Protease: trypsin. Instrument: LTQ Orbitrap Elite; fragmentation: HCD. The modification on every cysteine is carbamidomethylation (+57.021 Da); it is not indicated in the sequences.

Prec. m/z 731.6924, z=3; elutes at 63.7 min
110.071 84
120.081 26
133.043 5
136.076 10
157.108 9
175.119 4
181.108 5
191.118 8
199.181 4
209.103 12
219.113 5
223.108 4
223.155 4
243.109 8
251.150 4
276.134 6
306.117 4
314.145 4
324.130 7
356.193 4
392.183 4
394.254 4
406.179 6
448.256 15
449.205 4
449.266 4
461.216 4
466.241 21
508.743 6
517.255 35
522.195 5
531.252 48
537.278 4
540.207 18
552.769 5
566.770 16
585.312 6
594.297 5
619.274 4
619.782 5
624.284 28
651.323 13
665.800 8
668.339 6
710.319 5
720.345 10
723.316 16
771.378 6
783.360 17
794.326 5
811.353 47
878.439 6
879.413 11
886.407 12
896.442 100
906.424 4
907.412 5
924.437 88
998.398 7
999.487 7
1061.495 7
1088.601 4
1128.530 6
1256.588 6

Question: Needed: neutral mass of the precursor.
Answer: 2192.055 Da, from (m/z − 1.00728) × 3.

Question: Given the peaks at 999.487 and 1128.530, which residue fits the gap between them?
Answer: The gap comes to 129.043. The residue that fits is glutamate (E), residue mass 129.043.

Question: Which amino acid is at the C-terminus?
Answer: Lysine, K.

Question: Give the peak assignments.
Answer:
y4: 448.256
y5 +H: 585.312
y7 +AD: 771.378
y8 +D: 886.407
y9 +L: 999.487
y10 +E: 1128.530
y12 +GA: 1256.588
b2 +FA: 219.113
b4 +NQ: 461.216
a2: 191.118
int ANQ: 314.145
int ADH: 324.130
int NQI: 356.193
Imm-H: 110.071
Imm-F: 120.081
Imm-Y: 136.076

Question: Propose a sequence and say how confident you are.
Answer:
  FANQILSYGAELDADHPGFK | 99%

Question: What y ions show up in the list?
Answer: y4, y5, y7, y8, y9, y10 and y12.

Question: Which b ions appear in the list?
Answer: b2 and b4.